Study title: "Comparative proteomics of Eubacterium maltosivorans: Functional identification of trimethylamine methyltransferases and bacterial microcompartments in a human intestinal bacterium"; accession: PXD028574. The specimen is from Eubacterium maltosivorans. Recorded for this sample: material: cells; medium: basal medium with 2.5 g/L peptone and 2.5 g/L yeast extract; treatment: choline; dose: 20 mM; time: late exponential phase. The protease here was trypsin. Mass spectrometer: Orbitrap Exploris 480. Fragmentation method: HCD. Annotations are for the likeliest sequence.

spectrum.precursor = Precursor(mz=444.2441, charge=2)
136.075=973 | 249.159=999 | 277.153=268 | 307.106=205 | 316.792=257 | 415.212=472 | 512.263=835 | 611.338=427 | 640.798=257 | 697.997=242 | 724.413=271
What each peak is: [(415.212, "y3 +HMK"), (512.263, "y4 +P"), (611.338, "y5 +V"), (724.413, "y6 +I"), (277.153, "b2 +YI"), (249.159, "a2"), (136.075, "Y immonium")]
Interpretation: YIVPHMK
Est. probability: 99%
Elemental formula: C42H66N10O9S
Matched intensity: 82%
Bonds covered: 4 of 6
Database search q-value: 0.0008
Taxon: Eubacterium maltosivorans
Observed mass: 886.474 Da